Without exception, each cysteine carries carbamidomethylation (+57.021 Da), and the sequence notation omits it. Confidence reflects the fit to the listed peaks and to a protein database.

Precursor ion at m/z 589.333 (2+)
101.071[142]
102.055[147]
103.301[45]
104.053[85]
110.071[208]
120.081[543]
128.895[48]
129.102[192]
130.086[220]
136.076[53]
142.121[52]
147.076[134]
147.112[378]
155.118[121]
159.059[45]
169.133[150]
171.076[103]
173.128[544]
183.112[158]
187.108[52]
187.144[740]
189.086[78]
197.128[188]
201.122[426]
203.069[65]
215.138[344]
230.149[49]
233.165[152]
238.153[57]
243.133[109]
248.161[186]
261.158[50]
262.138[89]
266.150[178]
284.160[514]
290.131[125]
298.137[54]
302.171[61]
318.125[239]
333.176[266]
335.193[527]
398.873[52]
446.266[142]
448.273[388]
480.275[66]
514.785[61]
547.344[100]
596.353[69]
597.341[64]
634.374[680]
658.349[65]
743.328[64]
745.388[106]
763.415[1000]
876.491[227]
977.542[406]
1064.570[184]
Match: LSTLESVLSTK
Estimated confidence: strong, 90%
Chemical formula: C51H92N12O19; Matched intensity: 70%; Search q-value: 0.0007; Precursor neutral mass: 1176.651 Da
Annotation: 102.055 imm. E, 129.102 y1-H2O, 130.086 y1-NH3, 147.112 y1, 171.076 internal-ST-H2O, 173.128 a2, 183.112 b2-H2O, 187.108 internal-SV, 187.144 internal-TL-CO, 189.086 internal-ST, 197.128 internal-TL-H2O, 201.122 b2, 215.138 internal-TL, 230.149 y2-H2O, 243.133 internal-LE, 248.161 y2, 284.160 b3-H2O, 302.171 b3, 335.193 y3, 448.273 y4, 480.275 y9-H2O 2+, 547.344 y5, 634.374 y6, 763.415 y7, 876.491 y8, 977.542 y9, 1064.570 y10

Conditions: Cleavage enzyme: trypsin. Spectrometer: Q Exactive. These are deconvoluted peaks, so an ion of higher charge, the precursor included, can appear at its 1+ m/z.